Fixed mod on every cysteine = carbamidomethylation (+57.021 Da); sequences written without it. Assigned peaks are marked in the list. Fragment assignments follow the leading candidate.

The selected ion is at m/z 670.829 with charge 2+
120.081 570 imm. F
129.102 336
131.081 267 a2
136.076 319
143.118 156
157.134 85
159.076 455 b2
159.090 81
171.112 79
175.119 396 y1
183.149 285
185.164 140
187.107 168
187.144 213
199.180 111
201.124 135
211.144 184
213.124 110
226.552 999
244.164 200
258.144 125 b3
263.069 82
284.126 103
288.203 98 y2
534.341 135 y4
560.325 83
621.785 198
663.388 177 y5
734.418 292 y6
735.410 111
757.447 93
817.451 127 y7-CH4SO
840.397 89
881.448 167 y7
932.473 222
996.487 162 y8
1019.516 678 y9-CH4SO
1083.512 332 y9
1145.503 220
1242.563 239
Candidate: SAVSDM[Oxidation]AEFVLR (confident, 99%)
Elemental formula: C57H93N15O20S; Species: Fervidobacterium pennivorans; Neutral mass: 1339.643 Da; Order not fixed by the main ion series: S1-A2, F9-V10

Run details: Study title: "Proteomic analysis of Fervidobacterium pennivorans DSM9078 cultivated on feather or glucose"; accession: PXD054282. The analysed material came from Fervidobacterium pennivorans DSM 9078. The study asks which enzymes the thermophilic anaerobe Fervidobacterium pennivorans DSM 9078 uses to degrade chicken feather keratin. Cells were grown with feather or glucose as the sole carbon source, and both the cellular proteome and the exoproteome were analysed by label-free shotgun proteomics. Experimental condition: strain: DSM 9078; genome: CP003260. Digestion: trypsin. The mass spectrometer was Orbitrap Exploris 480.